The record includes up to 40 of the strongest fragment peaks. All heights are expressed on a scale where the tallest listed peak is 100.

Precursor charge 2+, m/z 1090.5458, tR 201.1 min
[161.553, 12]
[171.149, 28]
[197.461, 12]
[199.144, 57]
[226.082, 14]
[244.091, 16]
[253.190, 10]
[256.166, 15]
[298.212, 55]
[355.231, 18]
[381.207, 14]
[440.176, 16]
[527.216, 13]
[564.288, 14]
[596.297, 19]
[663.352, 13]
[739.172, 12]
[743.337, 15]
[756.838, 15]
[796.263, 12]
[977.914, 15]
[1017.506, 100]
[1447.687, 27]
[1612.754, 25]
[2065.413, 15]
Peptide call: VVVVGNPANTNC[Carbamidomethyl]LVM[Oxidation]SQYAK, 90%
Molecular formula: C93H154N26O30S2
Intensity explained: 44%
Backbone bonds with an ion: 6 of 19
Protein match: Malate dehydrogenase (TRIADDRAFT_63987, B3S0L5)
Position in protein: 193-212
Precursor neutral mass: 2179.077 Da
Residues the ladder does not order: V4-N6, P7-V14, S16-Q17, Y18-K20
Fragment assignments:
[161.553, 12] <unassigned>
[171.149, 28] <a2>
[197.461, 12] <unassigned>
[199.144, 57] <b2>
[226.082, 14] <unassigned>
[244.091, 16] <unassigned>
[253.190, 10] <unassigned>
[256.166, 15] <internal VVG>
[298.212, 55] <b3>
[355.231, 18] <internal VVVG>
[381.207, 14] <y3>
[440.176, 16] <unassigned>
[527.216, 13] <unassigned>
[564.288, 14] <unassigned>
[596.297, 19] <y5>
[663.352, 13] <unassigned>
[739.172, 12] <unassigned>
[743.337, 15] <y6>
[756.838, 15] <unassigned>
[796.263, 12] <unassigned>
[977.914, 15] <unassigned>
[1017.506, 100] <unassigned>
[1447.687, 27] <unassigned>
[1612.754, 25] <y14>
[2065.413, 15] <unassigned>

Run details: The sample was obtained from Trichoplax sp. H2. Recorded for this sample: material: whole animals. The proteins underwent trypsin digestion. Setup: Q Exactive, HCD.